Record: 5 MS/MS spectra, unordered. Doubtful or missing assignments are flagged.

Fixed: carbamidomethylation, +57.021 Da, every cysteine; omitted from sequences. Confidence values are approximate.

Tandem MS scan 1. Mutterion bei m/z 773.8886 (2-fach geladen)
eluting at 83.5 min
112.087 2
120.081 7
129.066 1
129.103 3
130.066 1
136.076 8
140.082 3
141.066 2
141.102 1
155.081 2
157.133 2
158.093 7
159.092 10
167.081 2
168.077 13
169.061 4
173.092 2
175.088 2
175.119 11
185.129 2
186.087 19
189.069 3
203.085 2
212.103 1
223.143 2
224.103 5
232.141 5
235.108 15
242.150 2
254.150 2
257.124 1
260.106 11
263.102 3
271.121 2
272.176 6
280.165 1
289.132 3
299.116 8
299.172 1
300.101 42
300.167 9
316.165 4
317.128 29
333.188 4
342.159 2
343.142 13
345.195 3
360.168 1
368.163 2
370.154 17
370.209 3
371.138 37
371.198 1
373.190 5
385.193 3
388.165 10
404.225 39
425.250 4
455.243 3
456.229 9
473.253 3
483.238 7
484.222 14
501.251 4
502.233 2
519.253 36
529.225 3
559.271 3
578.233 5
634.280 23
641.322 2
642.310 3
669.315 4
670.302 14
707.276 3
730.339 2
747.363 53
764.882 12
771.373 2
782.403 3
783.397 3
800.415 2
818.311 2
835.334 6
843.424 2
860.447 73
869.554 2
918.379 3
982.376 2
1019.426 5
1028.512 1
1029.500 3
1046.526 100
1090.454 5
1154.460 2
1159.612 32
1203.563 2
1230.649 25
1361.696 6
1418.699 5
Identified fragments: 112.087 = immonium R-NH3; 155.081 = int AT-H2O; 157.133 = int AL-CO; 158.093 = a_2; 159.092 = immonium W; 168.077 = b_2-H2O; 169.061 = b_2-NH3; 173.092 = int AT; 175.088 = int MA-CO; 175.119 = y_1; 185.129 = int AL; 186.087 = b_2; 189.069 = int GM; 203.085 = int MA; 232.141 = y_2; 260.106 = int GMA; 289.132 = a_3; 299.116 = b_3-H2O; 300.101 = b_3-NH3; 316.165 = y_3-NH3; 317.128 = b_3; 333.188 = y_3; 360.168 = a_4; 370.154 = b_4-H2O; 371.138 = b_4-NH3; 373.190 = int GMAL; 388.165 = b_4; 404.225 = y_4; 473.253 = a_5; 483.238 = b_5-H2O; 484.222 = b_5-NH3; 501.251 = b_5; 519.253 = y_5; 634.280 = y_6; 669.315 = b_6-H2O; 670.302 = b_6-NH3; 730.339 = y_7-NH3; 747.363 = y_7; 764.882 = parent-H2O^2; 782.403 = b_7-H2O; 800.415 = b_7; 843.424 = y_8-NH3; 860.447 = y_8; 1029.500 = y_9-NH3; 1046.526 = y_9; 1159.612 = y_10; 1230.649 = y_11; 1361.696 = y_12; 1418.699 = y_13
Top candidate: QGMALWLLDDATGR
Match confidence: moderate
Could also be: nothing close

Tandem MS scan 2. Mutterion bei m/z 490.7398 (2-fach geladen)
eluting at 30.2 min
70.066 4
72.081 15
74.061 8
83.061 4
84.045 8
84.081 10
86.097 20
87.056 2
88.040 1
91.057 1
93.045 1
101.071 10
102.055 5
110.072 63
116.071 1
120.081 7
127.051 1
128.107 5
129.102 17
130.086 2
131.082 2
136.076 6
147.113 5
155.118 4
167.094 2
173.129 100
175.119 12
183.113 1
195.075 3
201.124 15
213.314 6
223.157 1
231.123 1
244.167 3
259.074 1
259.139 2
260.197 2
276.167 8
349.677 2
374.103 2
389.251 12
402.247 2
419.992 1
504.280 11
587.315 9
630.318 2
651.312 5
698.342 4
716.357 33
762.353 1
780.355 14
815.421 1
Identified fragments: 72.081 = immonium V; 74.061 = a_1; 84.045 = immonium E-H2O; 86.097 = immonium L/I; 88.040 = immonium D; 102.055 = immonium E; 173.129 = a_2; 175.119 = y_1; 183.113 = b_2-H2O; 201.124 = b_2; 259.139 = y_2-NH3; 276.167 = y_2; 389.251 = y_3; 504.280 = y_4; 587.315 = y_5-CH4SO; 651.312 = y_5; 716.357 = y_6-CH4SO; 780.355 = y_6; 815.421 = y_7-CH4SO
Top candidate: TVEM[+15.9949]DLTR
Match confidence: moderate
Could also be: TVEM[+15.9949]DITR (very weak)
I/L variants: identical fragment masses.

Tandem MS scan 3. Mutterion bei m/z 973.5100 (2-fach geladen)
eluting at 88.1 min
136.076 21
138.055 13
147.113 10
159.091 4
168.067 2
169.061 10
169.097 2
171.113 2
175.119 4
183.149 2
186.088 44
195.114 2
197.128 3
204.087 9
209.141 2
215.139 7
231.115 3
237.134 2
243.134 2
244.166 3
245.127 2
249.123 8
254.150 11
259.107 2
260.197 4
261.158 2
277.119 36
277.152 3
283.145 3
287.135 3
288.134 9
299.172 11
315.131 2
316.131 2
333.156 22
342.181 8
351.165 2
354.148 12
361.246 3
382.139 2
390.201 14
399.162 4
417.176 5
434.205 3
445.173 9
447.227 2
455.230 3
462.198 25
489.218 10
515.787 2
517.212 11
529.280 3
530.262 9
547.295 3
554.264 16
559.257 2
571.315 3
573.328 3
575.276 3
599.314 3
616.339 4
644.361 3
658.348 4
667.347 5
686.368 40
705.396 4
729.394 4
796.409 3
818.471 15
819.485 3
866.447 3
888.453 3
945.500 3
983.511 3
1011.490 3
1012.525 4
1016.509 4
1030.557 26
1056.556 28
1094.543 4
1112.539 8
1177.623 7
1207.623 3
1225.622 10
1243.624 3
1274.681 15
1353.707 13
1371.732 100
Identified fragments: 147.113 = y_1; 159.091 = immonium W; 169.061 = b_2-NH3; 171.113 = int LG; 186.088 = b_2; 195.114 = int PP; 197.128 = int TI-H2O; 215.139 = int TI; 243.134 = int EI; 245.127 = int PF; 249.123 = int FE-CO; 259.107 = int FE-H2O; 260.197 = y_2; 277.119 = int FE; 288.134 = int TW; 316.131 = b_3-NH3; 333.156 = b_3; 342.181 = int PPF; 361.246 = y_3; 390.201 = int FEI; 434.205 = a_4; 445.173 = b_4-NH3; 462.198 = b_4; 515.787 = y_9^2; 554.264 = int PPFPD; 575.276 = b_5; 667.347 = int PPFPDL; 686.368 = y_12^2; 705.396 = y_6; 818.471 = y_7; 1030.557 = y_9; 1177.623 = y_10; 1274.681 = y_11; 1353.707 = y_12-H2O; 1371.732 = y_12
Top candidate: GQFEIPPFPDLGTWTIK
Match confidence: moderate
Could also be: nothing close

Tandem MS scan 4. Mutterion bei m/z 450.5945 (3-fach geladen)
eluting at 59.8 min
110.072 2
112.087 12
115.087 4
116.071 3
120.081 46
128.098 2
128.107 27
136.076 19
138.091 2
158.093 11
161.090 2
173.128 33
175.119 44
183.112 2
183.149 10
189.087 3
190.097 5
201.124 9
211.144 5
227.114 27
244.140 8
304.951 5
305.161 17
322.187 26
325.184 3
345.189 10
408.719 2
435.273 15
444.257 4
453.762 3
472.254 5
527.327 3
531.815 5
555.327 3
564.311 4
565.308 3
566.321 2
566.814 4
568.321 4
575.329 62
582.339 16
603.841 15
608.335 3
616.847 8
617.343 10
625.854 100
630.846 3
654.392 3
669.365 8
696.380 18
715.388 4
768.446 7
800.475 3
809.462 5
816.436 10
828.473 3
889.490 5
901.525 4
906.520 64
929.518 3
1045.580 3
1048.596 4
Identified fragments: 112.087 = immonium R-NH3; 120.081 = immonium F; 158.093 = y_1-NH3; 175.119 = y_1; 305.161 = y_2-NH3; 322.187 = y_2; 345.189 = int TSR; 435.273 = y_3; 527.327 = a_5; 555.327 = b_5; 565.308 = y_4-NH3; 568.321 = y_9^2; 582.339 = y_4; 654.392 = b_6; 696.380 = y_5; 768.446 = b_7; 1048.596 = y_8
Top candidate: ITSRPVNFIFR
Match confidence: moderate
Could also be: nothing close

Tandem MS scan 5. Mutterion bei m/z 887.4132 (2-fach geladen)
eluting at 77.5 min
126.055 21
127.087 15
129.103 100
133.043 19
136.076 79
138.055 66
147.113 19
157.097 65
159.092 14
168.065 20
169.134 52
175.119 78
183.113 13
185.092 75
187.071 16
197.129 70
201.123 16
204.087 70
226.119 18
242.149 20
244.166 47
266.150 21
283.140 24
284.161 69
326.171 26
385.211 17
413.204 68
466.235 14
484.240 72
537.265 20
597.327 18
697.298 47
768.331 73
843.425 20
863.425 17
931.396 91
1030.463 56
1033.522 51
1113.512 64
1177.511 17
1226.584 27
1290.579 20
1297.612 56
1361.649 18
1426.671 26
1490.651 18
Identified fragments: 129.103 = y_1-H2O; 133.043 = immonium C(cam); 136.076 = immonium Y; 147.113 = y_1; 157.097 = a_2; 169.134 = int PV-CO; 185.092 = b_2; 197.129 = int PV; 266.150 = b_3-H2O; 284.161 = b_3; 326.171 = int PVE; 385.211 = a_4; 413.204 = b_4; 466.235 = b_5-H2O; 484.240 = b_5; 537.265 = y_4; 597.327 = b_6; 697.298 = y_5; 768.331 = y_6; 843.425 = b_8; 931.396 = y_7; 1030.463 = y_8; 1177.511 = y_9; 1226.584 = y_10-CH4SO; 1290.579 = y_10; 1361.649 = y_11; 1426.671 = y_12-CH4SO; 1490.651 = y_12
Top candidate: SPVEALM[+15.9949]VYACNFEK
Match confidence: moderate
Could also be: nothing close

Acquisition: The sample was prepared from Dreissena polymorpha. The sample was digested using trypsin. Acquired on Q Exactive HF.